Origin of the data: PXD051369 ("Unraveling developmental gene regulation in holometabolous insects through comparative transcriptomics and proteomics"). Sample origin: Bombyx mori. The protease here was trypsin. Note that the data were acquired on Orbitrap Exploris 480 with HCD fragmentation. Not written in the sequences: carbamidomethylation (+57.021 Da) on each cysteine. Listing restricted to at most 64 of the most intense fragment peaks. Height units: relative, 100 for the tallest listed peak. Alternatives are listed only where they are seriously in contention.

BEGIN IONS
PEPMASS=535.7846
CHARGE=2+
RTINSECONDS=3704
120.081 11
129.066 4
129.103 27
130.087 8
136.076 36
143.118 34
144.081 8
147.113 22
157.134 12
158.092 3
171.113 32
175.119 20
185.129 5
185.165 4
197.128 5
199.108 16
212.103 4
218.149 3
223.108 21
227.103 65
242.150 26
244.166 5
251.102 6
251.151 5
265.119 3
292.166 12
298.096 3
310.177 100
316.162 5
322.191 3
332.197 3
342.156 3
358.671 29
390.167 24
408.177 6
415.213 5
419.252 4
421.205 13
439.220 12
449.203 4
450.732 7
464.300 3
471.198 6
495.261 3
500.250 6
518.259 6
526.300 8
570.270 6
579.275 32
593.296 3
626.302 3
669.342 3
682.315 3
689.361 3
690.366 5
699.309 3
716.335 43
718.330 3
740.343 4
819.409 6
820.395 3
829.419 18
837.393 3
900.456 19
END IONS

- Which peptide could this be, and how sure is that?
  GLALHCMIR
Certainty: 99%

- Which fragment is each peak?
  [(716.335, "y5"), (143.118, "a2"), (171.113, "b2"), (579.275, "y4"), (358.671, "y5^2+"), (242.150, "b3"), (175.119, "y1"), (900.456, "y7"), (829.419, "y6"), (450.732, "y7^2+"), (415.213, "y6^2+"), (158.092, "y1-17"), (699.309, "y5-17"), (322.191, "int(ALH)")]